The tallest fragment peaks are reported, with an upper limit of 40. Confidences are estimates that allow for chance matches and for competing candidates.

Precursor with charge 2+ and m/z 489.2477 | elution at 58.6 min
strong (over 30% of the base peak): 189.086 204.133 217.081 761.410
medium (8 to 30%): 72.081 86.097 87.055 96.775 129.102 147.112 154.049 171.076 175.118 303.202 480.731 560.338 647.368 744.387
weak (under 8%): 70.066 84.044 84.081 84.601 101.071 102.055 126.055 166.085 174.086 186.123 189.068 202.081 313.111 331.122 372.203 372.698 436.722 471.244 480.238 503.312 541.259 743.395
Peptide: SENSGSLVGK
Estimated probability: 0.99
Matched intensity: 85%
Cleavages seen: 7 of 9
Order taken from the database: S1-E2, S6-L7
Peaks accounted for:
mz,ion
72.08,Imm-V
84.04,Imm-E-H2O
84.08,Imm-K-NH3
86.10,Imm-L/I
87.06,Imm-N
102.06,Imm-E
129.10,y1-H2O
147.11,y1
174.09,internal NS-CO
186.12,y2-H2O
189.09,a2
202.08,internal NS
204.13,y2
217.08,b2
303.20,y3
313.11,b3-H2O
331.12,b3
372.20,y8-H2O++
372.70,y8-NH3++
436.72,y9-H2O++
480.24,prec-H2O++
480.73,prec-NH3++
503.31,y5
560.34,y6
647.37,y7
743.40,y8-H2O
744.39,y8-NH3
761.41,y8

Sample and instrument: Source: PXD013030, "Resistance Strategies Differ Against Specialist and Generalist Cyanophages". Sample details: organism: Synechococcus; treatment: cyanophage infection. Proteins were cut into peptides with trypsin. The instrument was Q Exactive, and the fragmentation method was HCD.